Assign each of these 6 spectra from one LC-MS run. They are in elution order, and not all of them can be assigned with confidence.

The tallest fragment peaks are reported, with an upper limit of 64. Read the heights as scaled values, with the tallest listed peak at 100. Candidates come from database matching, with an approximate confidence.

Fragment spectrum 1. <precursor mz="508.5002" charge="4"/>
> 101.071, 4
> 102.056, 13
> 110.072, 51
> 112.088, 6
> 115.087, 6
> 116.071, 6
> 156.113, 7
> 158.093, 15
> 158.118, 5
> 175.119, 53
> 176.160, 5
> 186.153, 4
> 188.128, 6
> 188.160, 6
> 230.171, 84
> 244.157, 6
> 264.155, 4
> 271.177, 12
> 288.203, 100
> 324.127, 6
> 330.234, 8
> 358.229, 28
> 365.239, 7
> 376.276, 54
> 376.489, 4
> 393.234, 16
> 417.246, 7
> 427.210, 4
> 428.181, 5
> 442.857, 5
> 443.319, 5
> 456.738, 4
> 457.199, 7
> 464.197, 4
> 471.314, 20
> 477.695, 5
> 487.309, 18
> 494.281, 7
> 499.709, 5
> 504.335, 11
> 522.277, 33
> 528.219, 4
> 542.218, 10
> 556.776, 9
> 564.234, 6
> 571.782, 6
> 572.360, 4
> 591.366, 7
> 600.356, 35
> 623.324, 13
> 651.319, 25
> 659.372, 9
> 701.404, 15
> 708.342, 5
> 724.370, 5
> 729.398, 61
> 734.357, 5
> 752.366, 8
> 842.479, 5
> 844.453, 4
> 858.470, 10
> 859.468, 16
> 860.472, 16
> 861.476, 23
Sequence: [+229.1629]-YEETHAELEASQK[+229.1629] plus a calcium ion in place of two protons (+37.947 Da), site not determined
ID confidence: 0.90
Fragment matches:
> 101.071, 4 = imm(Q)
> 102.056, 13 = imm(E)
> 110.072, 51 = imm(H)
> 112.088, 6 = n/a
> 115.087, 6 = n/a
> 116.071, 6 = n/a
> 156.113, 7 = n/a
> 158.093, 15 = n/a
> 158.118, 5 = n/a
> 175.119, 53 = n/a
> 176.160, 5 = n/a
> 186.153, 4 = n/a
> 188.128, 6 = n/a
> 188.160, 6 = n/a
> 230.171, 84 = whole tag
> 244.157, 6 = y2-NH3++
> 264.155, 4 = n/a
> 271.177, 12 = n/a
> 288.203, 100 = n/a
> 324.127, 6 = n/a
> 330.234, 8 = n/a
> 358.229, 28 = n/a
> 365.239, 7 = a1
> 376.276, 54 = y1
> 376.489, 4 = n/a
> 393.234, 16 = b1
> 417.246, 7 = n/a
> 427.210, 4 = y9+++
> 428.181, 5 = n/a
> 442.857, 5 = n/a
> 443.319, 5 = n/a
> 456.738, 4 = n/a
> 457.199, 7 = n/a
> 464.197, 4 = n/a
> 471.314, 20 = n/a
> 477.695, 5 = n/a
> 487.309, 18 = y2-NH3
> 494.281, 7 = a2
> 499.709, 5 = n/a
> 504.335, 11 = y2
> 522.277, 33 = b2
> 528.219, 4 = n/a
> 542.218, 10 = n/a
> 556.776, 9 = n/a
> 564.234, 6 = b7++
> 571.782, 6 = y8++
> 572.360, 4 = n/a
> 591.366, 7 = y3
> 600.356, 35 = n/a
> 623.324, 13 = a3
> 651.319, 25 = b3
> 659.372, 9 = n/a
> 701.404, 15 = n/a
> 708.342, 5 = n/a
> 724.370, 5 = a4
> 729.398, 61 = n/a
> 734.357, 5 = b4-H2O
> 752.366, 8 = b4
> 842.479, 5 = n/a
> 844.453, 4 = n/a
> 858.470, 10 = n/a
> 859.468, 16 = n/a
> 860.472, 16 = n/a
> 861.476, 23 = n/a

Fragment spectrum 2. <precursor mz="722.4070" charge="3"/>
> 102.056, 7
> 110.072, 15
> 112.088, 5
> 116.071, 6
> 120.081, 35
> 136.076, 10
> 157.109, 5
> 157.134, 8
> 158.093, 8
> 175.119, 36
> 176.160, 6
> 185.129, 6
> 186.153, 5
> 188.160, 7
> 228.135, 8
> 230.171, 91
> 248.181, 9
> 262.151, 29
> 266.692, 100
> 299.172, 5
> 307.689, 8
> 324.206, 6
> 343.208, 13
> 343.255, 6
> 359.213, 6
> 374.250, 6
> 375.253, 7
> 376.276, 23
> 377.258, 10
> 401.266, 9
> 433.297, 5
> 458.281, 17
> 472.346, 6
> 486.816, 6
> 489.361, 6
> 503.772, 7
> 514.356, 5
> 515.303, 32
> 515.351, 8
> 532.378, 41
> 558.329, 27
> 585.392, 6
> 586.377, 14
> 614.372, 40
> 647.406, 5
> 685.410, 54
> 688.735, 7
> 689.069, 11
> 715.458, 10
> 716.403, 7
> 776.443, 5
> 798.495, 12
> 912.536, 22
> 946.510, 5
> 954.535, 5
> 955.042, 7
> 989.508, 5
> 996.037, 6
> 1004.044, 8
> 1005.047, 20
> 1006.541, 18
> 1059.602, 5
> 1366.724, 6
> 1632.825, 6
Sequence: [+229.1629]-K[+100.0160]GVAINFVTEEDK[+229.1629]R picked at isotope +1
ID confidence: 0.90
Modifications: a TMT 6/10/11-plex tag on the N-terminus, succinylation on K1 and a TMT 6/10/11-plex tag on K13 | Calculated monoisotopic mass: 2163.1941 Da | Cleavages seen: 12 of 13 | Protein: Eukaryotic initiation factor 4A-II (Eif4a2, P10630) | Species: Mus musculus | Residues the ladder does not order: T9-E10
Fragment matches:
> 102.056, 7 = imm(E)
> 110.072, 15 = n/a
> 112.088, 5 = imm(R-NH3)
> 116.071, 6 = n/a
> 120.081, 35 = imm(F)
> 136.076, 10 = n/a
> 157.109, 5 = y1-H2O
> 157.134, 8 = internal AI-CO
> 158.093, 8 = y1-NH3
> 175.119, 36 = y1
> 176.160, 6 = n/a
> 185.129, 6 = internal AI
> 186.153, 5 = n/a
> 188.160, 7 = n/a
> 228.135, 8 = internal IN
> 230.171, 91 = whole tag
> 248.181, 9 = n/a
> 262.151, 29 = n/a
> 266.692, 100 = y2++
> 299.172, 5 = internal AIN
> 307.689, 8 = b3++
> 324.206, 6 = y3++
> 343.208, 13 = b4++
> 343.255, 6 = n/a
> 359.213, 6 = n/a
> 374.250, 6 = n/a
> 375.253, 7 = n/a
> 376.276, 23 = n/a
> 377.258, 10 = n/a
> 401.266, 9 = n/a
> 433.297, 5 = n/a
> 458.281, 17 = b1
> 472.346, 6 = n/a
> 486.816, 6 = n/a
> 489.361, 6 = n/a
> 503.772, 7 = y6++
> 514.356, 5 = n/a
> 515.303, 32 = b2
> 515.351, 8 = y2-NH3
> 532.378, 41 = y2
> 558.329, 27 = n/a
> 585.392, 6 = n/a
> 586.377, 14 = a3
> 614.372, 40 = b3
> 647.406, 5 = y3
> 685.410, 54 = b4
> 688.735, 7 = n/a
> 689.069, 11 = n/a
> 715.458, 10 = n/a
> 716.403, 7 = p-NH3+++
> 776.443, 5 = y4
> 798.495, 12 = b5
> 912.536, 22 = b6
> 946.510, 5 = n/a
> 954.535, 5 = n/a
> 955.042, 7 = n/a
> 989.508, 5 = y6-NH3
> 996.037, 6 = n/a
> 1004.044, 8 = n/a
> 1005.047, 20 = n/a
> 1006.541, 18 = y6
> 1059.602, 5 = b7
> 1366.724, 6 = y9
> 1632.825, 6 = b12

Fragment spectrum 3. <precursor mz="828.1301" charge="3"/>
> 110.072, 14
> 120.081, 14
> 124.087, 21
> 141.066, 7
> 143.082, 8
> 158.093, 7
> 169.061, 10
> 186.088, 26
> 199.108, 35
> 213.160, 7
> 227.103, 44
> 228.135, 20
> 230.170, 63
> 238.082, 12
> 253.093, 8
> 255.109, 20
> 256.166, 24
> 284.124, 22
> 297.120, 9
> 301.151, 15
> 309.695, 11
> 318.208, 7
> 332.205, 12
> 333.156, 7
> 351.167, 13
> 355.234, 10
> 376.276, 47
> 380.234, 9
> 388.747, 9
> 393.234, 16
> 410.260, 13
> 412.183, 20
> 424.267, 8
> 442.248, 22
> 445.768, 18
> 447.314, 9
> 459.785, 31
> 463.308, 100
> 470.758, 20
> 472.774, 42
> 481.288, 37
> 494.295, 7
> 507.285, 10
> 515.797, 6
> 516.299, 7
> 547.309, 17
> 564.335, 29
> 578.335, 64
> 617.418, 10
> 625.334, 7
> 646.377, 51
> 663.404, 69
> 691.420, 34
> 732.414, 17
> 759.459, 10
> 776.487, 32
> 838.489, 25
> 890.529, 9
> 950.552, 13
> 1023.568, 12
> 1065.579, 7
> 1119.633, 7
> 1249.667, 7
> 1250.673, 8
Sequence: [+229.1629]-YRILN[+0.9840]ASAIPEGQFIDSK[+229.1629] picked at isotope +1
ID confidence: 0.80
Other contenders: something else 0.20
Fragment matches:
> 110.072, 14 = n/a
> 120.081, 14 = imm(F)
> 124.087, 21 = n/a
> 141.066, 7 = n/a
> 143.082, 8 = n/a
> 158.093, 7 = n/a
> 169.061, 10 = n/a
> 186.088, 26 = n/a
> 199.108, 35 = n/a
> 213.160, 7 = n/a
> 227.103, 44 = n/a
> 228.135, 20 = n/a
> 230.170, 63 = whole tag
> 238.082, 12 = n/a
> 253.093, 8 = n/a
> 255.109, 20 = n/a
> 256.166, 24 = n/a
> 284.124, 22 = internal PEG
> 297.120, 9 = n/a
> 301.151, 15 = n/a
> 309.695, 11 = n/a
> 318.208, 7 = n/a
> 332.205, 12 = n/a
> 333.156, 7 = internal GQF
> 351.167, 13 = n/a
> 355.234, 10 = n/a
> 376.276, 47 = y1
> 380.234, 9 = n/a
> 388.747, 9 = n/a
> 393.234, 16 = b1
> 410.260, 13 = n/a
> 412.183, 20 = internal PEGQ
> 424.267, 8 = n/a
> 442.248, 22 = n/a
> 445.768, 18 = b5++
> 447.314, 9 = n/a
> 459.785, 31 = n/a
> 463.308, 100 = y2
> 470.758, 20 = n/a
> 472.774, 42 = b6-NH3++
> 481.288, 37 = b6++
> 494.295, 7 = n/a
> 507.285, 10 = n/a
> 515.797, 6 = b7-H2O++
> 516.299, 7 = b7-H2O++ iso1
> 547.309, 17 = n/a
> 564.335, 29 = n/a
> 578.335, 64 = y3
> 617.418, 10 = n/a
> 625.334, 7 = y9++
> 646.377, 51 = n/a
> 663.404, 69 = n/a
> 691.420, 34 = y4
> 732.414, 17 = n/a
> 759.459, 10 = n/a
> 776.487, 32 = n/a
> 838.489, 25 = y5
> 890.529, 9 = b5
> 950.552, 13 = n/a
> 1023.568, 12 = y7
> 1065.579, 7 = n/a
> 1119.633, 7 = b8
> 1249.667, 7 = y9
> 1250.673, 8 = y9 iso1

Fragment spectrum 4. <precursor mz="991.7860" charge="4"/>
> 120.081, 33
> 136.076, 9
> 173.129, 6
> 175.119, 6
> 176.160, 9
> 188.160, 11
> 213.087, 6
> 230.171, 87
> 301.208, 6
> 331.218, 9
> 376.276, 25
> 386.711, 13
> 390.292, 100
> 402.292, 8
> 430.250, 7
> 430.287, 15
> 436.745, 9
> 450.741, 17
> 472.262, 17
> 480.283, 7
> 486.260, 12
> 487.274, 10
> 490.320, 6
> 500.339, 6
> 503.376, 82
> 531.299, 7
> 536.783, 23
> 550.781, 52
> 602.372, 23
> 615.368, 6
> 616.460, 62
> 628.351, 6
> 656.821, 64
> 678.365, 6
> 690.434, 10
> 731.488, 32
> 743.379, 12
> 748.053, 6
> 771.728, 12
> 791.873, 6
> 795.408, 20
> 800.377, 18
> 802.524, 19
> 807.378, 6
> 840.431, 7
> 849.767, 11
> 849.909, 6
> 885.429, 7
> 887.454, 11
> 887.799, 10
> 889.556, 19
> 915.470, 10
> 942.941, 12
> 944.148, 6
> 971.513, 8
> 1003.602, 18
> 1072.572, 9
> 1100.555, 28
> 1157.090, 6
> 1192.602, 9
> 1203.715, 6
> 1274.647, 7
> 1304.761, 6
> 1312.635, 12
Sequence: no peptide assigned

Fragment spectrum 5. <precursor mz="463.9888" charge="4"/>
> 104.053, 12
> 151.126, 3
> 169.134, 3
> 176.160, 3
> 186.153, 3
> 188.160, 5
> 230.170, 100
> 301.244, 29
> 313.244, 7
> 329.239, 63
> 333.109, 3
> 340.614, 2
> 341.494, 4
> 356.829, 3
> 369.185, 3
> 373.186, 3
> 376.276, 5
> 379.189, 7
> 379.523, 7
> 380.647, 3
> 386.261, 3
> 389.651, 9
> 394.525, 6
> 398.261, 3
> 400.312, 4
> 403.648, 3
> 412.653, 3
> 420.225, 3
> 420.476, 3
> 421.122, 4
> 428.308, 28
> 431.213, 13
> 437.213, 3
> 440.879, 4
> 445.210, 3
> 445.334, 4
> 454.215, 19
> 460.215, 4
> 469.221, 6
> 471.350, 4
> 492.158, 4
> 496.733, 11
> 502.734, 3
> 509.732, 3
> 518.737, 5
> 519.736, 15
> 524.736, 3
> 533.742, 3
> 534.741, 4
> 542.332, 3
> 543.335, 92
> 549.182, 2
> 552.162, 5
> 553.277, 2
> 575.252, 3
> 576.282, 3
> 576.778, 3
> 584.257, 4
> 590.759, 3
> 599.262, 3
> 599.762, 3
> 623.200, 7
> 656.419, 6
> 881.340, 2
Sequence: [+229.1629]-VVDLMAYMASK[+229.1629]E with a calcium ion in place of two protons (+37.947 Da) (unlocalised)
ID confidence: 0.25
Other contenders: something else 0.75
Fragment matches:
> 104.053, 12 = imm(M)
> 151.126, 3 = n/a
> 169.134, 3 = n/a
> 176.160, 3 = n/a
> 186.153, 3 = n/a
> 188.160, 5 = n/a
> 230.170, 100 = whole tag
> 301.244, 29 = a1
> 313.244, 7 = n/a
> 329.239, 63 = b1
> 333.109, 3 = n/a
> 340.614, 2 = n/a
> 341.494, 4 = n/a
> 356.829, 3 = n/a
> 369.185, 3 = n/a
> 373.186, 3 = n/a
> 376.276, 5 = n/a
> 379.189, 7 = n/a
> 379.523, 7 = n/a
> 380.647, 3 = n/a
> 386.261, 3 = n/a
> 389.651, 9 = n/a
> 394.525, 6 = n/a
> 398.261, 3 = n/a
> 400.312, 4 = a2
> 403.648, 3 = n/a
> 412.653, 3 = n/a
> 420.225, 3 = n/a
> 420.476, 3 = n/a
> 421.122, 4 = n/a
> 428.308, 28 = b2
> 431.213, 13 = n/a
> 437.213, 3 = n/a
> 440.879, 4 = n/a
> 445.210, 3 = n/a
> 445.334, 4 = n/a
> 454.215, 19 = n/a
> 460.215, 4 = n/a
> 469.221, 6 = n/a
> 471.350, 4 = n/a
> 492.158, 4 = n/a
> 496.733, 11 = n/a
> 502.734, 3 = n/a
> 509.732, 3 = n/a
> 518.737, 5 = n/a
> 519.736, 15 = n/a
> 524.736, 3 = y7-H2O++
> 533.742, 3 = y7++
> 534.741, 4 = n/a
> 542.332, 3 = n/a
> 543.335, 92 = b3
> 549.182, 2 = n/a
> 552.162, 5 = n/a
> 553.277, 2 = n/a
> 575.252, 3 = n/a
> 576.282, 3 = n/a
> 576.778, 3 = n/a
> 584.257, 4 = n/a
> 590.759, 3 = n/a
> 599.262, 3 = y8++
> 599.762, 3 = y8++ iso1
> 623.200, 7 = n/a
> 656.419, 6 = b4
> 881.340, 2 = n/a

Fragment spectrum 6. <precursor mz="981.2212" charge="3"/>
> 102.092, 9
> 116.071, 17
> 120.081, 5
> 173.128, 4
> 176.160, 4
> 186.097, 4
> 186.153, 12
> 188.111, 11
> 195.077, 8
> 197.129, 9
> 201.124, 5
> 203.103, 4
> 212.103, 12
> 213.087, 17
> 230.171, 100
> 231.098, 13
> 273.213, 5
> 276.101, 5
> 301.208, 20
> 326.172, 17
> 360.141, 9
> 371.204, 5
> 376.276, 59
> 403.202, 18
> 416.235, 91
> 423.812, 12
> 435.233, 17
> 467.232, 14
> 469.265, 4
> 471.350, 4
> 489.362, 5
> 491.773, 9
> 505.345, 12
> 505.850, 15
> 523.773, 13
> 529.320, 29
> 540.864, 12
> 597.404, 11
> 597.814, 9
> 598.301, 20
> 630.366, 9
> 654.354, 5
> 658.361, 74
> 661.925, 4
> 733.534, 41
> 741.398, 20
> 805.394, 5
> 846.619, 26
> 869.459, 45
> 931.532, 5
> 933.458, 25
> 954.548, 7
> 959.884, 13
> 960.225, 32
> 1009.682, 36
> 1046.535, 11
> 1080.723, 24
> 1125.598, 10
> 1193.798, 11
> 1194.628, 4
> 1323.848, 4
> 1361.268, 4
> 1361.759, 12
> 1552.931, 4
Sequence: [+229.1629]-SDLEMQIESLNEELAYLK[+229.1629]K[+229.1629] picked at isotope +1
ID confidence: 0.85
Other contenders: something else 0.15
Modifications: a TMT 6/10/11-plex tag on the N-terminus, a TMT 6/10/11-plex tag on K18 and a TMT 6/10/11-plex tag on K19 | Calculated monoisotopic mass: 2939.6134 Da | Cleavages seen: 10 of 18 | Protein: Keratin, type I cytoskeletal 10 (Krt10, P02535) | Species: Mus musculus | Residues the ladder does not order: S1-M5, E8-E12
Fragment matches:
> 102.092, 9 = n/a
> 116.071, 17 = n/a
> 120.081, 5 = n/a
> 173.128, 4 = n/a
> 176.160, 4 = n/a
> 186.097, 4 = n/a
> 186.153, 12 = n/a
> 188.111, 11 = n/a
> 195.077, 8 = n/a
> 197.129, 9 = n/a
> 201.124, 5 = n/a
> 203.103, 4 = n/a
> 212.103, 12 = n/a
> 213.087, 17 = n/a
> 230.171, 100 = whole tag
> 231.098, 13 = n/a
> 273.213, 5 = n/a
> 276.101, 5 = n/a
> 301.208, 20 = n/a
> 326.172, 17 = n/a
> 360.141, 9 = n/a
> 371.204, 5 = n/a
> 376.276, 59 = y1
> 403.202, 18 = n/a
> 416.235, 91 = n/a
> 423.812, 12 = y3++
> 435.233, 17 = n/a
> 467.232, 14 = n/a
> 469.265, 4 = n/a
> 471.350, 4 = n/a
> 489.362, 5 = n/a
> 491.773, 9 = n/a
> 505.345, 12 = y4++
> 505.850, 15 = y4++ iso1
> 523.773, 13 = n/a
> 529.320, 29 = n/a
> 540.864, 12 = y5++
> 597.404, 11 = y6++
> 597.814, 9 = n/a
> 598.301, 20 = n/a
> 630.366, 9 = n/a
> 654.354, 5 = n/a
> 658.361, 74 = n/a
> 661.925, 4 = y7++
> 733.534, 41 = y2
> 741.398, 20 = n/a
> 805.394, 5 = b5
> 846.619, 26 = y3
> 869.459, 45 = n/a
> 931.532, 5 = n/a
> 933.458, 25 = b6
> 954.548, 7 = n/a
> 959.884, 13 = n/a
> 960.225, 32 = n/a
> 1009.682, 36 = y4
> 1046.535, 11 = b7
> 1080.723, 24 = y5
> 1125.598, 10 = n/a
> 1193.798, 11 = y6
> 1194.628, 4 = n/a
> 1323.848, 4 = n/a
> 1361.268, 4 = n/a
> 1361.759, 12 = n/a
> 1552.931, 4 = n/a

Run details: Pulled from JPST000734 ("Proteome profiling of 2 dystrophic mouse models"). The biological source of the sample is Mus musculus. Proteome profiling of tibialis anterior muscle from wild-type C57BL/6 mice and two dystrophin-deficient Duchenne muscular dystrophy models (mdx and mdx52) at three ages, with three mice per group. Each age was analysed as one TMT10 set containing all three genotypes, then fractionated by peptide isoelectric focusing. The sample: strain: C57BL/6 background; material: tibialis anterior muscle; health: mixed: healthy and Duchenne muscular dystrophy models; time: 80 weeks of age; multiplexed genotypes: wild type, mdx, mdx52 (3 mice each); fraction: IEF fraction 44. Protease for the digest: trypsin. Spectra were recorded on Q Exactive using HCD fragmentation.